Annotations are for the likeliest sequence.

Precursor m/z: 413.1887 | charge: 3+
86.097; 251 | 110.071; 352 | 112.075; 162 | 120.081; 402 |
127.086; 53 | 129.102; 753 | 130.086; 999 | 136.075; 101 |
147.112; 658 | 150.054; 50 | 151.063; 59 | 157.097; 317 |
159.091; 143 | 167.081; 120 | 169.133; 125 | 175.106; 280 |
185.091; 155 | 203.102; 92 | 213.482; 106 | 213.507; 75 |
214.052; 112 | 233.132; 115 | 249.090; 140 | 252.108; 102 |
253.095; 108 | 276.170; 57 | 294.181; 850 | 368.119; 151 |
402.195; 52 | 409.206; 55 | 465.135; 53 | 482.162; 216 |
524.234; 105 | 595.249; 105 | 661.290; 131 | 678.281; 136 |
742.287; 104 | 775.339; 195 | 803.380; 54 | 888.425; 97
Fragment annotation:
m/z 147.112: y1 +K
m/z 294.181: y2 +F
m/z 409.206: y3 +D
m/z 524.234: y4 +D
m/z 661.290: y5 +H
m/z 775.339: y6 +N
m/z 888.425: y7 +I
m/z 203.102: b2 +TT
m/z 129.102: y1-H2O
m/z 130.086: y1-NH3
m/z 276.170: y2-H2O
m/z 185.091: b2-H2O
m/z 175.106: a2
m/z 249.090: internal TM(ox)
m/z 252.108: internal NH
m/z 368.119: internal HDD
m/z 482.162: internal NHDD
m/z 86.097: L/I immonium
m/z 110.071: H immonium
m/z 120.081: F immonium
Top hit: TTM(ox)INHDDFK [almost certain, 99%]
Modifications: oxidation on M3
Calculated mass: 1236.5445 Da
Precursor mass error: -0.2 ppm
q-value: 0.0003
Precursor neutral mass: 1236.544 Da
Order not shown by the fragments: none

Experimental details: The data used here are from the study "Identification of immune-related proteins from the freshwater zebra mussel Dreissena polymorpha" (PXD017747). organism=Dreissena polymorpha. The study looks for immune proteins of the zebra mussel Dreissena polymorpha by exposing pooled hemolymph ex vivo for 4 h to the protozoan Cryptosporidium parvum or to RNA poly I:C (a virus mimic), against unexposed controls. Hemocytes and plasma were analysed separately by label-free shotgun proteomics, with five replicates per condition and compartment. The enzyme used for digestion was trypsin. Acquisition was done on Q Exactive HF.